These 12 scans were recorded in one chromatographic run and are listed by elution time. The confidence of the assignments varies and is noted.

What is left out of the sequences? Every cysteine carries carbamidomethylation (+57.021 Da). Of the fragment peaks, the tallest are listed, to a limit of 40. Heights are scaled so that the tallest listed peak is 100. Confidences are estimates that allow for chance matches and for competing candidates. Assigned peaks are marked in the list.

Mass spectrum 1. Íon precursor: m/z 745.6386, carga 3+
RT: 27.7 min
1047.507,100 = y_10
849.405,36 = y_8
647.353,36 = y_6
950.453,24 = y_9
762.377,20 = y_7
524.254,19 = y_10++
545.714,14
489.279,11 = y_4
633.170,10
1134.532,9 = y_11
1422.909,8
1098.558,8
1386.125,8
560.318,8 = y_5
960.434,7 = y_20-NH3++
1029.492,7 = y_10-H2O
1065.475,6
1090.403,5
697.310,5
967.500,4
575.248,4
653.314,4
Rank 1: MS[Phospho]PMGTASGSNSPTSDSASVQR
Estimated probability: 50%
Runners-up: MSPMGTAS[Phospho]GSNSPTSDSASVQR - 10%; MSPMGTASGSNS[Phospho]PTSDSASVQR - 10%; MSPMGTASGS[Phospho]NSPTSDSASVQR - 10%
Measured neutral mass: 2233.894 Da

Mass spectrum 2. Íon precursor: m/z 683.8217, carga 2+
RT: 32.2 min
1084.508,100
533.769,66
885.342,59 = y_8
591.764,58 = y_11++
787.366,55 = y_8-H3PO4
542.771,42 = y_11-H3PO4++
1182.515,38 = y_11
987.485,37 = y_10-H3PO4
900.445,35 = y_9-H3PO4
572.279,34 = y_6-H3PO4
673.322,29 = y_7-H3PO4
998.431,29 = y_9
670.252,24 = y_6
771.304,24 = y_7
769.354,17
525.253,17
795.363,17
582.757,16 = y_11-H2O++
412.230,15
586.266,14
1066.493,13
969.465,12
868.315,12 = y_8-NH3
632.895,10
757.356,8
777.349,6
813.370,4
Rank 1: ALPSLNTGSSS[Phospho]PR
Estimated probability: 60%
Runners-up: ALPSLNTGSS[Phospho]SPR - 20%; ALPSLNTGS[Phospho]SSPR - 15%
Taxon: Homo sapiens; Measured neutral mass: 1365.629 Da

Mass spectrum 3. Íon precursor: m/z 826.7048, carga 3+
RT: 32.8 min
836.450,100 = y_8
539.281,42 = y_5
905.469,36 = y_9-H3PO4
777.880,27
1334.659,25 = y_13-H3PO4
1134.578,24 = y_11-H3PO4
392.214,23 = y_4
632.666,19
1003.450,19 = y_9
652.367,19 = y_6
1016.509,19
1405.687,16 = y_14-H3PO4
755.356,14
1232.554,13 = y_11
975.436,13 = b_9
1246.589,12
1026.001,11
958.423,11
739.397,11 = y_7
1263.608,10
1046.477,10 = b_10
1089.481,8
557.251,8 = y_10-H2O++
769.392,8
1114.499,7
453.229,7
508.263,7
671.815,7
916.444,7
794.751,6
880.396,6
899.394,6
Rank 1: NSESESNKVAAETQS[Phospho]PSLFGSTK
Estimated probability: 90%
Runners-up: none close
PTMs: phosphorylation on S15; Share of listed intensity explained: 65%; Cleavages seen: 9 of 22; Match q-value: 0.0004; Taxon: Homo sapiens; Measured neutral mass: 2477.093 Da; Order not shown by the fragments: N1-V9, A11-E12, T13-Q14, G20-K23

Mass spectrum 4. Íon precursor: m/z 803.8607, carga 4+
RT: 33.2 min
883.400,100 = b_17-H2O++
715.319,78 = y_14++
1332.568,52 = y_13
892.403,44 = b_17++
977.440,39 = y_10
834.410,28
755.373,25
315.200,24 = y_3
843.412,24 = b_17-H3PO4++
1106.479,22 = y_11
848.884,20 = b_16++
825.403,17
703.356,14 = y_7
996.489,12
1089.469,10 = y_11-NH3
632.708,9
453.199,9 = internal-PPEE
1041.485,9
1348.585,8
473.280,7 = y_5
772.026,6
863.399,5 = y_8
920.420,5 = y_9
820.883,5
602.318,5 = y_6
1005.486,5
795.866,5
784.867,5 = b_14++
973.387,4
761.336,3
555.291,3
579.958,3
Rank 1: KS[Phospho]SFNVSDVARPEAAGSPPEEGGCTEGTPAK
Estimated probability: 30%
Runners-up: KSS[Phospho]FNVSDVARPEAAGSPPEEGGCTEGTPAK - 30%; KSSFNVS[Phospho]DVARPEAAGSPPEEGGCTEGTPAK - 30%
Taxon: Homo sapiens; Measured neutral mass: 3211.414 Da

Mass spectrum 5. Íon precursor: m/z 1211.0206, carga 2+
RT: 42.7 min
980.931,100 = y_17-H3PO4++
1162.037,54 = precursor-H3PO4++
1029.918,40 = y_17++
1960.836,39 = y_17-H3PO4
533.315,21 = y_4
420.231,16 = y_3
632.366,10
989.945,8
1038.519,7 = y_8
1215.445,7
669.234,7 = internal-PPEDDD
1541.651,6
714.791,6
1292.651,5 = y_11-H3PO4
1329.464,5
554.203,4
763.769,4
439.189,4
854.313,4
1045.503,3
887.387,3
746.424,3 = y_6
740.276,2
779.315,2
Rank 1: FSKPPEDDDANS[Phospho]YENVLICK
Estimated probability: 85%
Runners-up: FS[Phospho]KPPEDDDANSYENVLICK - 5%
PTMs: phosphorylation on S12; Share of listed intensity explained: 81%; Cleavages seen: 5 of 19; Taxon: Homo sapiens; Measured neutral mass: 2420.027 Da; Order not shown by the fragments: F1-K3, P4-S12, Y13-E14, N15-V16, I18-K20

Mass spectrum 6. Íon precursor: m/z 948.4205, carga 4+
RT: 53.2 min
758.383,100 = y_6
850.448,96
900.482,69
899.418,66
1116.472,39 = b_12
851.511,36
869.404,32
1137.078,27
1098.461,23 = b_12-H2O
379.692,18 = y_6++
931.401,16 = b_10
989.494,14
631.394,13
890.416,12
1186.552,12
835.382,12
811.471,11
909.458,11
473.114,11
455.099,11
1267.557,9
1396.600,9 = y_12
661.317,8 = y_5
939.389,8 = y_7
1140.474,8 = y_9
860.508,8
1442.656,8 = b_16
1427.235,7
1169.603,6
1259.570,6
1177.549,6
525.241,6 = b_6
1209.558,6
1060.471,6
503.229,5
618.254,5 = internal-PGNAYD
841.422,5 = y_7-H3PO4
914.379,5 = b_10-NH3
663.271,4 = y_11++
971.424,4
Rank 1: GQPGNAYDGAGQPSAAYLSM[Oxidation]SQGAVANANST[Phospho]PPPYER
Estimated probability: 85%
Runners-up: none close
PTMs: oxidation on M20 and phosphorylation on T31; Share of listed intensity explained: 34%; Cleavages seen: 10 of 36; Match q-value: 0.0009; Taxon: Homo sapiens; Measured neutral mass: 3789.653 Da; Order not shown by the fragments: G1-A6, Y7-A10, G11-Q12, P13-A16, Y17-V25, N27-A28, N29-S30, P33-R37

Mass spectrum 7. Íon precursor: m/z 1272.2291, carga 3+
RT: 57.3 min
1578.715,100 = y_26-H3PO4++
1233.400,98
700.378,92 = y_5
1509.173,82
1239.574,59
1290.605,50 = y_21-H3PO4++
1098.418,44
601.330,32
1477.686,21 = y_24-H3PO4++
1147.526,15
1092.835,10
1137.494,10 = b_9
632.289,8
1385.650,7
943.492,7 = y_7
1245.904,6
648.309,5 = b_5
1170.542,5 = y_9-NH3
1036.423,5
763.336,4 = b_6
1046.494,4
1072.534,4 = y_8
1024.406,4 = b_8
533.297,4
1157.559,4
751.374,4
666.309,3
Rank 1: LYFHSDTCLPLRPQEMEVDS[Phospho]EDEKDPEWLR
Estimated probability: 90%
Runners-up: none close
PTMs: phosphorylation on S20; Share of listed intensity explained: 44%; Cleavages seen: 7 of 29; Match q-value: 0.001; Taxon: Homo sapiens; Measured neutral mass: 3813.665 Da; Order not shown by the fragments: L1-S5, T7-C8, P10-D22, K24-D25, P26-R30

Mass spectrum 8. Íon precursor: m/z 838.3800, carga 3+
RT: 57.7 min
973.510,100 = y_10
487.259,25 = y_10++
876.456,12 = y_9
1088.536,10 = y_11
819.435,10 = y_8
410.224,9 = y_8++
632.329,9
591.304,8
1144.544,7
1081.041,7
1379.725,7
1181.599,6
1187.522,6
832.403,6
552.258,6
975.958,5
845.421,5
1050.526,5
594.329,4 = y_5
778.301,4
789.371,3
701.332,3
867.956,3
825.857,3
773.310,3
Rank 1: S[Phospho]WPLSISDSDSGLDPGPGAGDFKK
Estimated probability: 15%
Runners-up: SWPLS[Phospho]ISDSDSGLDPGPGAGDFKK - 10%; SWPLSISDSDS[Phospho]GLDPGPGAGDFKK - 10%; SWPLSISDS[Phospho]DSGLDPGPGAGDFKK - 10%
Measured neutral mass: 2512.118 Da

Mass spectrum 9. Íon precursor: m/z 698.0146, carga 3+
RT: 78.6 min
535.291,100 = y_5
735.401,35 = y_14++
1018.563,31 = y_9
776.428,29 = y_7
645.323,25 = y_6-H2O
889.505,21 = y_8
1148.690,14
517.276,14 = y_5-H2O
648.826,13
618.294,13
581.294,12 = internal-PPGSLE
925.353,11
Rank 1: [Acetyl]-AAASVT[Phospho]PPGSLELLQPGFSK
Estimated probability: 70%
Runners-up: [Acetyl]-AAAS[Phospho]VTPPGSLELLQPGFSK - 20%
Taxon: Homo sapiens; Measured neutral mass: 2091.022 Da

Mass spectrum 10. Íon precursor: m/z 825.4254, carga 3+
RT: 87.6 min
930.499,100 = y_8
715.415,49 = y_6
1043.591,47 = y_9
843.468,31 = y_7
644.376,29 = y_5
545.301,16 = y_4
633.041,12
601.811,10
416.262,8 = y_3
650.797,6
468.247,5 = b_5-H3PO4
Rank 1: VLGS[Phospho]EPAPVSAETLLSQAVEQLR
Estimated probability: 40%
Runners-up: VLGSEPAPVS[Phospho]AETLLSQAVEQLR - 30%; VLGSEPAPVSAET[Phospho]LLSQAVEQLR - 20%
Taxon: Homo sapiens; Measured neutral mass: 2473.254 Da

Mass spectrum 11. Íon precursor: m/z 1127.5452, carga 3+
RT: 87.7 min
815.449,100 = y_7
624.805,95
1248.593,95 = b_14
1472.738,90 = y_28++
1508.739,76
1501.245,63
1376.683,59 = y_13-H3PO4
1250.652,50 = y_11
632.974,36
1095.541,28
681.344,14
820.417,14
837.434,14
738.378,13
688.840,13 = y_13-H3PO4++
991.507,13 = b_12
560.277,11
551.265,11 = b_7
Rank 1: GPQGPGGGGINVQEILTSIMGS[Phospho]PNSHPSEELLK
Estimated probability: 60%
Runners-up: none close
Measured neutral mass: 3379.614 Da

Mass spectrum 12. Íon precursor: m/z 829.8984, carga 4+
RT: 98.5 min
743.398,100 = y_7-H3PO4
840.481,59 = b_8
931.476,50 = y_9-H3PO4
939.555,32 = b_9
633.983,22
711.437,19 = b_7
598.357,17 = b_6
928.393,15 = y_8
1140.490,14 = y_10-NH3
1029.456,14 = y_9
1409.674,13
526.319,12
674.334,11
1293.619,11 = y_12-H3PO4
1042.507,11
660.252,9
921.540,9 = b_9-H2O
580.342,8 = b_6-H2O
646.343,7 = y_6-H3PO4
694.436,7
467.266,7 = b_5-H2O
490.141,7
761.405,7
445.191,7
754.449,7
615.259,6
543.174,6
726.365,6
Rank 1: ATLQALLEVVASDDGDVLDSFQTSPSTES[Phospho]LK
Estimated probability: 30%
Runners-up: ATLQALLEVVASDDGDVLDSFQTSPS[Phospho]TESLK - 25%; ATLQALLEVVASDDGDVLDSFQTSPST[Phospho]ESLK - 20%; ATLQALLEVVASDDGDVLDSFQTS[Phospho]PSTESLK - 15%
Taxon: Homo sapiens; Measured neutral mass: 3315.564 Da

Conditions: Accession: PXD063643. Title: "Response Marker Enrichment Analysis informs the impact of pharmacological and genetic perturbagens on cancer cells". Origin (species): Homo sapiens. Sample details: strain: MV4-11; material: acute myeloid leukaemia cell line cells; health: acute myeloid leukaemia; treatment: cytarabine; dose: 2 µM; time: 2 h; extract: phosphopeptide enrichment (TiO2). Proteins were digested with trypsin. Analysis was carried out on Q Exactive.